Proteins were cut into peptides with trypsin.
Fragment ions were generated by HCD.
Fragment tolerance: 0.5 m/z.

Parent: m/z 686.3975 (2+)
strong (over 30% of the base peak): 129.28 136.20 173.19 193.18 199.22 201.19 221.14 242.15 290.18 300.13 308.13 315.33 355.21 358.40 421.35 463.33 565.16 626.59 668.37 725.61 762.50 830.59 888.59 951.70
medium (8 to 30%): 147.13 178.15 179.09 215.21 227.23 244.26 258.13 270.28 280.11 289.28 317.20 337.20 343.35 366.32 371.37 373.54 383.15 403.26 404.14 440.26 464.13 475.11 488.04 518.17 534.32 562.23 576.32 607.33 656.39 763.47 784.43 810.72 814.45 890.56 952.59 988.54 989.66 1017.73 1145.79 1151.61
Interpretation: LIQEYVPTIAPK (99%)
Elemental formula: C65H106N14O18
Calculated mass: 1370.7810 Da
Error: -0.4 ppm
Explained intensity: 27%
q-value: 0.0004
Organism: Deinococcus radiodurans
Observed mass: 1370.780 Da
Explained peaks:
* 626.59 = y6
* 136.20 = immonium Y
* 199.22 = a2
* 888.59 = y8
* 129.28 = y1-H2O
* 355.21 = b3
* 315.33 = y3
* 725.61 = y7
* 227.23 = b2
* 244.26 = y2
* 1145.79 = y10
* 147.13 = y1
* 337.20 = b3-H2O
* 1017.73 = y9